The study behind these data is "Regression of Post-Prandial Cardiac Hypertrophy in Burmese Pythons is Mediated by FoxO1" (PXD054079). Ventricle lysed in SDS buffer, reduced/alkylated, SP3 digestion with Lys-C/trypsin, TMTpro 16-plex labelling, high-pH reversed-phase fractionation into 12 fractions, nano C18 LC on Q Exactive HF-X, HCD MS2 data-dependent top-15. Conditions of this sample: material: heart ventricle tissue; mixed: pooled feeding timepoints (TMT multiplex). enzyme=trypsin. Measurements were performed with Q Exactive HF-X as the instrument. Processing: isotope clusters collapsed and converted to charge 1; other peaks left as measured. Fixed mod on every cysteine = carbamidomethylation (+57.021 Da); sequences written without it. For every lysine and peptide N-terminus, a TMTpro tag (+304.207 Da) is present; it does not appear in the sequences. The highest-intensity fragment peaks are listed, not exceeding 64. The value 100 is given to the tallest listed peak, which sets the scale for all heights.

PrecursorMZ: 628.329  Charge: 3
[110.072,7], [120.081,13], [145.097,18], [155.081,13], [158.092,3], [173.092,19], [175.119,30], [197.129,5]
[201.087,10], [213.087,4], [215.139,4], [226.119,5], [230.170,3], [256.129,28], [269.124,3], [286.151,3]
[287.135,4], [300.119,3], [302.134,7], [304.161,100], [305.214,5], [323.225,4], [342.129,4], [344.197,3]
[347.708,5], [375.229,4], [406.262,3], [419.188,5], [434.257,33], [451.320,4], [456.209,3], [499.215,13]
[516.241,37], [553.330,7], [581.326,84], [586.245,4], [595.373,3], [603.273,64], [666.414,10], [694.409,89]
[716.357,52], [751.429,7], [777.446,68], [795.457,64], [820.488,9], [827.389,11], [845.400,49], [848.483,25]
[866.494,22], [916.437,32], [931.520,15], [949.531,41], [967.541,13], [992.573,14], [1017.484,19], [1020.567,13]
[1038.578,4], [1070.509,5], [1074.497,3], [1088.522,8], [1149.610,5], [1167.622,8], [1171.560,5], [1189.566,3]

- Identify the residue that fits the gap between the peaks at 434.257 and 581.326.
  That is a gap of 147.069, so it matches phenylalanine (F) (residue mass 147.068).

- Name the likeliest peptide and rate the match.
  EFLTATAELSPDER
How sure: very high

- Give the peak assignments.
  y1 (175.119), y2 (304.161), y3 (419.188), y4 (516.241), y5 (603.273), y6 (716.357), y7 (845.400), y8 (916.437), y9 (1017.484), y10 (1088.522), y11 (1189.566), b1 (434.257), b2 (581.326), b3 (694.409), b4 (795.457), b5 (866.494), b6 (967.541), b7 (1038.578), b8 (1167.622), y1-NH3 (158.092), y2-H2O (286.151), y2-NH3 (287.135), y4-NH3 (499.215), y5-NH3 (586.245), y7-H2O (827.389), y10-H2O (1070.509), y11-H2O (1171.560), b4-H2O (777.446), b5-H2O (848.483), b6-H2O (949.531), b7-H2O (1020.567), b8-H2O (1149.610), a1 (406.262), a2 (553.330), a3 (666.414), TA-CO internal (145.097), TA-H2O internal (155.081), TA internal (173.092), LT-H2O internal (197.129), AE internal (201.087), PD internal (213.087), LT internal (215.139), SPD internal (300.119), TAE internal (302.134), PDE internal (342.129), imm F (120.081), whole tag (305.214)

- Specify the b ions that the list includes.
  b1, b2, b3, b4, b5, b6, b7 and b8.